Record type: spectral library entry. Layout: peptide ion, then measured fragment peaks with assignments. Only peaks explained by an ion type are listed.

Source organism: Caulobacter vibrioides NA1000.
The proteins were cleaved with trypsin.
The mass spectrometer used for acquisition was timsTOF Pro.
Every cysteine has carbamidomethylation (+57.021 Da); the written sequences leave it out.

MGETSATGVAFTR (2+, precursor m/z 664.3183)
> 650.359 (int. 1.00) = y6
> 909.482 (int. 1.00) = y9
> 751.410 (int. 0.92) = y7
> 822.448 (int. 0.60) = y8
> 1327.626 (int. 0.54) = p
> 655.816 (int. 0.42) = p-NH3++
> 494.273 (int. 0.32) = y4
> 1010.533 (int. 0.30) = y10
> 419.157 (int. 0.25) = b4
> 590.295 (int. 0.23) = y12-NH3++
> 655.309 (int. 0.22) = p-H2O++
> 593.339 (int. 0.19) = y5
> 559.220 (int. 0.14) = b6-H2O
> 577.228 (int. 0.13) = b6
> 423.235 (int. 0.12) = y3
> 318.111 (int. 0.11) = b3
> 678.280 (int. 0.10) = b7
> 1196.592 (int. 0.09) = y12
> 589.796 (int. 0.08) = y12-H2O++
> 891.468 (int. 0.08) = y9-H2O
> 401.146 (int. 0.07) = b4-H2O
> 276.163 (int. 0.07) = y2
> 570.292 (int. 0.06) = y11++
> 660.268 (int. 0.06) = b7-H2O
Probability: 0.99

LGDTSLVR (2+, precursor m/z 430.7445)
> 747.398 (int. 1.00) = y7
> 575.350 (int. 0.41) = y5
> 690.377 (int. 0.40) = y6
> 474.304 (int. 0.16) = y4
> 729.383 (int. 0.12) = y7-H2O
> 557.334 (int. 0.04) = y5-H2O
> 387.271 (int. 0.04) = y3
> 672.363 (int. 0.04) = y6-H2O
> 274.187 (int. 0.03) = y2
> 456.207 (int. 0.02) = b5-H2O
> 474.221 (int. 0.02) = b5
> 370.243 (int. 0.02) = y3-NH3
> 361.135 (int. 0.02) = internal GDTS
> 304.114 (int. 0.01) = internal DTS
> 417.198 (int. 0.01) = internal DTSL
> 446.226 (int. 0.01) = a5
> 369.178 (int. 0.01) = b4-H2O
Probability: 0.99

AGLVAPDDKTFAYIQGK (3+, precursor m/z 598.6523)
> 1382.694 (int. 1.00) = y12
> 1453.741 (int. 0.70) = y13
> 1552.800 (int. 0.28) = y14
> 679.378 (int. 0.19) = y6
> 608.335 (int. 0.16) = y5
> 718.367 (int. 0.13) = y13-H2O++
> 927.486 (int. 0.09) = y8
> 1170.607 (int. 0.08) = y10
> 242.148 (int. 0.07) = b3
> 576.808 (int. 0.06) = y10-H2O++
> 585.807 (int. 0.06) = y10++
> 557.254 (int. 0.06) = internal PDDKT
> 682.841 (int. 0.05) = y12-H2O++
> 826.446 (int. 0.04) = y7
> 332.191 (int. 0.04) = y3
> 456.208 (int. 0.03) = internal PDDK
> 577.292 (int. 0.03) = y10-NH3++
> 968.499 (int. 0.03) = b10
> 1055.578 (int. 0.03) = y9
> 861.967 (int. 0.03) = y16++
> 786.917 (int. 0.03) = b15-H2O++
Probability: 0.99